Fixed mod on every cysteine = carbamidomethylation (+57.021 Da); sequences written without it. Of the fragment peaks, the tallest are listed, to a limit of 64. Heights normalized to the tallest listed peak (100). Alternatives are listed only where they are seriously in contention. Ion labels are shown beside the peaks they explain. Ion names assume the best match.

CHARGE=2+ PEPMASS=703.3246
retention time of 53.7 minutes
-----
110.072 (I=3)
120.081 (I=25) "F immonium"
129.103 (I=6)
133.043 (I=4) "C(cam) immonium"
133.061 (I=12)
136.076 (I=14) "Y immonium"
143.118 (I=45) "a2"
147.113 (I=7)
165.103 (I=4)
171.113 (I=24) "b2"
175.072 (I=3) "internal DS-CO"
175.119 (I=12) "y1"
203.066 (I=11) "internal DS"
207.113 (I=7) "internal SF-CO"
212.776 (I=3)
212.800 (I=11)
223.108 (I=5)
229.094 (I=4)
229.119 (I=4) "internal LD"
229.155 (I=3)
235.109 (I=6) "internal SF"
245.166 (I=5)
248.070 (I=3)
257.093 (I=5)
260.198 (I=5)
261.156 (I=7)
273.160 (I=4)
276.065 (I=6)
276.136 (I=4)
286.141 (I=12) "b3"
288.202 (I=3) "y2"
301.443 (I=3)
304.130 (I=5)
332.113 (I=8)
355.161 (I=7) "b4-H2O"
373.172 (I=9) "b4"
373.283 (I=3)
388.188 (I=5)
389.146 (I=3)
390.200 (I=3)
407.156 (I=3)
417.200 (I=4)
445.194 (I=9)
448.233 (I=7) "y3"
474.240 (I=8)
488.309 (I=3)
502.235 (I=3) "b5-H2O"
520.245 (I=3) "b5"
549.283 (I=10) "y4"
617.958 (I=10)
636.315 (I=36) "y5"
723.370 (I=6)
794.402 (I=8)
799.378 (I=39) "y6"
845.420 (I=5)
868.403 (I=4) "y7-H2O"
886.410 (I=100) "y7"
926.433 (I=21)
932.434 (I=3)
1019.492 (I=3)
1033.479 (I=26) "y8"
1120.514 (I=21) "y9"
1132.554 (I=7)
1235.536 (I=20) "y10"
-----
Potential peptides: {"GLDSFSYSTCIR": "secure"}
Modifications: only the fixed ones; Molecular formula: C60H92N16O21S; Calculated monoisotopic mass: 1404.6344 Da; Mass error: +0.2 ppm; Protein: Metalloendopeptidase (c6ast3, A0AB32TRG5); Stretches of unproven order: G1-L2

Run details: The sample comes from Danio rerio. Sample details: material: gastrointestinal tract. Proteins were subjected to digestion with trypsin. Tandem mass spectra were obtained on Q Exactive HF by means of HCD fragmentation.